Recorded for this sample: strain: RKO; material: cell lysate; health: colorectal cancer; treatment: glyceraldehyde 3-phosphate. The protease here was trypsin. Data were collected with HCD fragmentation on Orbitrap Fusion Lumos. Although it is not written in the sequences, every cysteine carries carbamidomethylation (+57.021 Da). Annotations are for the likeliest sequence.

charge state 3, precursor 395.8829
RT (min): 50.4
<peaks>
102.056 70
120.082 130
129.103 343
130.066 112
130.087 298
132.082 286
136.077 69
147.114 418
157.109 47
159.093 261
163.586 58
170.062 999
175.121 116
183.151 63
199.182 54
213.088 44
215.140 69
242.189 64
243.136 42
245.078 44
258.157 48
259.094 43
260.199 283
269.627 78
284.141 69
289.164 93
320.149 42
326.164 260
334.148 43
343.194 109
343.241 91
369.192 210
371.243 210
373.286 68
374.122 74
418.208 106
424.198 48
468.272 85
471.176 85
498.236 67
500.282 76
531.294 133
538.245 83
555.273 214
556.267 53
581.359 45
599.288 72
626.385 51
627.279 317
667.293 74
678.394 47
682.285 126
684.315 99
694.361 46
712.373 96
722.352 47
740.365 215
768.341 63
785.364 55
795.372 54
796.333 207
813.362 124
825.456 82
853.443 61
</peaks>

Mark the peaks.
147.11	y1
129.10	y1-H2O
130.09	y1-NH3
260.20	y2
159.09	imm(W)
326.16	b2-NH3
555.27	b4
369.19	internal-RPD
796.33	b6-NH3
813.36	b6
343.19	b2
684.32	b5
471.18	internal-PDEE
538.25	b4-NH3
269.63	b4-NH3^2
500.28	y8^2
374.12	internal-DEE
667.29	b5-NH3
102.06	imm(E)
373.29	y3
498.24	internal-RPDE
242.19	y2-H2O
163.59	b2-NH3^2
785.36	a6
334.15	b5-NH3^2

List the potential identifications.
1. WRPDEEILK (confident)

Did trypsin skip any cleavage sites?
No missed sites.